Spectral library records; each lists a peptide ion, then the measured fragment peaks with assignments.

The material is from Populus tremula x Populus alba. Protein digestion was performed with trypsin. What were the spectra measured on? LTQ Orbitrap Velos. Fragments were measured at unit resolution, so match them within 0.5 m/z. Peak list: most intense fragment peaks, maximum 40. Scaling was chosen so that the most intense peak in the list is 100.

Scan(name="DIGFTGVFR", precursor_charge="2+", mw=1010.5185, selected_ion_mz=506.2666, MZ=[783.45,283.05,201.04,579.33,283.98,281.99,784.49,229.06,418.03,488.17,433.19,280.98,489.19,417.06,487.23,343.08,360.27,490.20,478.35,405.15,497.12,580.39,726.47,416.14,420.96,534.21,286.15,694.36,223.09,221.08,322.30,344.06,690.44,230.14,202.09,222.10,727.46,672.33,678.34,609.40], h=[100.0,71.0,50.5,48.4,45.3,43.2,41.2,33.7,32.0,30.7,29.5,27.2,25.9,24.3,22.9,20.2,18.7,18.5,18.4,13.7,13.5,13.3,12.1,11.5,10.6,10.5,9.8,8.5,8.4,8.3,7.8,7.7,6.2,5.6,5.2,4.4,4.1,3.9,3.5,3.4], assignment=["y7","","a2","y5","","","y7 13C","b2","","","b4","","","","","","","","y4","","precursor-H2O²⁺","y5 13C","y6","","","b5","b3","","","","y2","","b7","","","","y6 13C","b7-H2O","",""])
Reliability: confident, 99%

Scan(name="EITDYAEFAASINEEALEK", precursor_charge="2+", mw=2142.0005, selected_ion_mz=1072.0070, MZ=[1032.67,832.53,1103.72,1174.70,1033.65,1321.84,1111.64,1040.59,945.58,1053.86,1104.71,969.58,1293.81,1022.55,1054.78,1175.66,833.56,1521.98,1322.91,1450.89,1093.50,946.79,1452.01,951.44,1112.64,1031.98,1023.66,822.43,1294.80,1755.14,927.57,718.53,1151.77,970.56,1997.10,589.38,1683.82,1198.74,691.36,1979.50], h=[100.0,85.8,83.1,65.9,50.4,49.9,46.0,45.0,42.3,34.7,33.7,30.9,28.0,23.9,22.2,21.1,20.8,20.7,19.9,17.0,16.0,15.9,14.7,13.9,13.7,12.8,12.7,12.1,12.1,11.9,8.9,8.9,8.6,8.4,8.3,8.1,7.9,7.6,7.5,7.1], assignment=["y9","y7","y10","y11","y9 13C","y12","b10","b9","y8","","y10 13C","b8","b12-H2O","b9-H2O","","y11 13C","y7 13C","y14","y12 13C","y13","b10-H2O","","y13 13C","b8-H2O or y17²⁺","b10 13C","","b9-H2O 13C","b7","b12-H2O 13C","","y8-H2O","y6","","b8 13C","b18 or y18-NH3","y5","b15","b11","",""])
Reliability: confident, 99%